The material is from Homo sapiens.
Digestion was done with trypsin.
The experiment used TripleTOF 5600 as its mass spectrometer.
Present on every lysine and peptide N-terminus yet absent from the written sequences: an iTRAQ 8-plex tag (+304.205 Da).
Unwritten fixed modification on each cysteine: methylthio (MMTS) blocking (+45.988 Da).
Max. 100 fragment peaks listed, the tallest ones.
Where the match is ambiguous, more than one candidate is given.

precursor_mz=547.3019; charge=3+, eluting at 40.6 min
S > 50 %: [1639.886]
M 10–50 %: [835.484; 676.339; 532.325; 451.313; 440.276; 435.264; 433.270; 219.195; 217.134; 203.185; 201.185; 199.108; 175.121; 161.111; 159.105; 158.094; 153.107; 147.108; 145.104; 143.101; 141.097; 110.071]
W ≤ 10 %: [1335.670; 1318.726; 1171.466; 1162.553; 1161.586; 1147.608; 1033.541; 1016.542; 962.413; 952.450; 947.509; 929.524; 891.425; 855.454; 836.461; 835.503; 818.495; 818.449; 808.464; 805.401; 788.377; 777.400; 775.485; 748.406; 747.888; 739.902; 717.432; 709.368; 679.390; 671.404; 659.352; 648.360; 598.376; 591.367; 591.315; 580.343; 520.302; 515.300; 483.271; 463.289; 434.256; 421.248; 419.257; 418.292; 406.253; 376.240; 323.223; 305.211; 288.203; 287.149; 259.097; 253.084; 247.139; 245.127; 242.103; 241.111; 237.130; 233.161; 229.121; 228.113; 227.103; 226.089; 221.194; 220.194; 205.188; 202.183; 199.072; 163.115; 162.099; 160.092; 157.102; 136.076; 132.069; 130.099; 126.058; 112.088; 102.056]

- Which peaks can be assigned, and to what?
  175.121: y1
288.203: y2
435.264: y3
532.325: y4
835.484: y6
433.270: b1
805.401: b4
952.450: b5
158.094: y1-NH3
515.300: y4-NH3
671.404: y5-NH3
947.509: y7-NH3
788.377: b4-NH3
1335.670: b8-NH3
648.360: a3
777.400: a4
1639.886: p
102.056: imm. E
112.088: imm. R-NH3
305.211: tag ion

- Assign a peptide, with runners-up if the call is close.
  QNEEFRPFIR
How sure: very strong, 99%
Alternatives: nothing close

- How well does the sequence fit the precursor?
  Against the calculated m/z of 547.3001, the error is +3.3 ppm.

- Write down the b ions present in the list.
  b1, b4 and b5.

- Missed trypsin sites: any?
  None present.